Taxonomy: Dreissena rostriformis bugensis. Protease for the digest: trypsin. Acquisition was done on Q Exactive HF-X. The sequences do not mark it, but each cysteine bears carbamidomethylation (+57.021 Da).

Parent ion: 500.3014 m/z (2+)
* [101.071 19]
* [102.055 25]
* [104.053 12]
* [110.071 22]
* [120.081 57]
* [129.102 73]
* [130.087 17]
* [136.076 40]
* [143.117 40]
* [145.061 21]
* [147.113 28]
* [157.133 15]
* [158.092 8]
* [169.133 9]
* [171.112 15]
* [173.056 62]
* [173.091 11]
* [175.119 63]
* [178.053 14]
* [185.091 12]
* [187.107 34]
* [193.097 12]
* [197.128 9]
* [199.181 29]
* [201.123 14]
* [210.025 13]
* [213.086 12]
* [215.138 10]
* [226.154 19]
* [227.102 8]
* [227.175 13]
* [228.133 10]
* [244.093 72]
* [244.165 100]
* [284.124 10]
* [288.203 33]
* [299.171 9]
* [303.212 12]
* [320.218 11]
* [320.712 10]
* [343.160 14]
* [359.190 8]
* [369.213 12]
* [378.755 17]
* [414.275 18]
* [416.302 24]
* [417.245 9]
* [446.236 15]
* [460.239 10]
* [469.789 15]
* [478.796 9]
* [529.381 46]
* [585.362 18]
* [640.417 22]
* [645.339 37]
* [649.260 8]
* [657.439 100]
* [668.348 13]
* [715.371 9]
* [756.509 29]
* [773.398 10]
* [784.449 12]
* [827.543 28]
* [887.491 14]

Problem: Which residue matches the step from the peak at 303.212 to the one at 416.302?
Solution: Gap of 113.090 observed, consistent with residue mass 113.084 for leucine or isoleucine (L/I).

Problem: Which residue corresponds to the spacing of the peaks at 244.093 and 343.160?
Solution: gap=99.067; residue=valine (V); residue mass=99.068

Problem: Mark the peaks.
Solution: 175.119 -> y1 +R; 303.212 -> y2 +K; 416.302 -> y3 +L; 529.381 -> y4 +L; 657.439 -> y5 +Q; 756.509 -> y6 +V; 378.755 -> y6++; 827.543 -> y7 +A; 414.275 -> y7++; 173.056 -> b1 +[Carbamyl]-E; 244.093 -> b2 +A; 343.160 -> b3 +V; 158.092 -> y1-NH3; 640.417 -> y5-NH3; 320.712 -> y5-NH3++; 145.061 -> a1; 299.171 -> internal AVQ; 101.071 -> Q immonium; 102.055 -> E immonium

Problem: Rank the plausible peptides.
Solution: [Carbamyl]-EAVQLLKR
Confidence in the match: 90%

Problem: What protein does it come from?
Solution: Large ribosomal subunit protein uL4 C-terminal domain-containing protein (DPMN_106586, A0A9D4QJX5, Dreissena polymorpha), residues 164 to 171.

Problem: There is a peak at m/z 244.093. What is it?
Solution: That's b2 at m/z 244.093, in other words the first 2 residues (EA), charge 1+.

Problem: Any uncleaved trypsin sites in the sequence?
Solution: Number missed: 1, directly after K7.